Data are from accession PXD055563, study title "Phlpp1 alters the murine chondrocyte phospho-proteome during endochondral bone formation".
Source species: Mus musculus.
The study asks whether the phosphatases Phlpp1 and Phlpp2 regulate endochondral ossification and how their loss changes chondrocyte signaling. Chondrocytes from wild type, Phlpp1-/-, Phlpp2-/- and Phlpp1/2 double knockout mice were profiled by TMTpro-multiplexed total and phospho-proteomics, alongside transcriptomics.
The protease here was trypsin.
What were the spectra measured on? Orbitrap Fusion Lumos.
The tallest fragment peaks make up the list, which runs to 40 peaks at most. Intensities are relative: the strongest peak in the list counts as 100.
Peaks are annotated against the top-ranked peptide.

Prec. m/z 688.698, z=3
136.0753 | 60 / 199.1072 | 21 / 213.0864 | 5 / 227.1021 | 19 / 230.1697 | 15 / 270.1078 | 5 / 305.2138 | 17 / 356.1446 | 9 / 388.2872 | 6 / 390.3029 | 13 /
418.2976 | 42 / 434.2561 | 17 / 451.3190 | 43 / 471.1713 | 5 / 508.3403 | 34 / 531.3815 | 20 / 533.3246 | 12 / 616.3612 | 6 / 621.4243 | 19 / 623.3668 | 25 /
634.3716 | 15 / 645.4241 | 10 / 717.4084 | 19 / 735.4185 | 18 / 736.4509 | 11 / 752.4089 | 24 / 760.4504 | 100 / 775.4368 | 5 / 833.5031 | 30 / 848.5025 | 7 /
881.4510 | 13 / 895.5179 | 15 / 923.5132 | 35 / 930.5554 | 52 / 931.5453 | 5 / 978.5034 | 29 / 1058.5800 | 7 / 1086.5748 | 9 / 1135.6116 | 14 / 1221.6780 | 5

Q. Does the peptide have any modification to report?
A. Yes, it is modified: a TMTpro tag on the N-terminus and a TMTpro tag on K12.

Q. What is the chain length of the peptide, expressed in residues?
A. It has 12 residues.

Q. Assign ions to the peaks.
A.
760.4504	b4
136.0753	immonium Y
451.3190	y1
418.2976	b1
923.5132	b5
508.3403	y2
978.5034	y6
623.3668	y3
752.4089	y4
199.1072	internal PE-CO
531.3815	b2
227.1021	internal PE
305.2138	whole tag
895.5179	a5
390.3029	a1
881.4510	y5
645.4241	b3
1086.5748	b6
356.1446	internal PEE
1058.5800	a6
471.1713	internal PEED

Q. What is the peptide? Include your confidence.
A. (tmtpro)-IINDYYPEEDGK(tmtpro)
Chance of being right: 99%
Apparently also in the isolation window: (tmtpro)-EVTTLTADPPDGIK(tmtpro), charge 3, m/z 689.06; its peaks: b2 533.3246, y3 621.4243, b3 634.3716, b4 735.4185, y4 736.4509, y5 833.5031, b5 848.5025, y6 930.5554, b8 1135.6116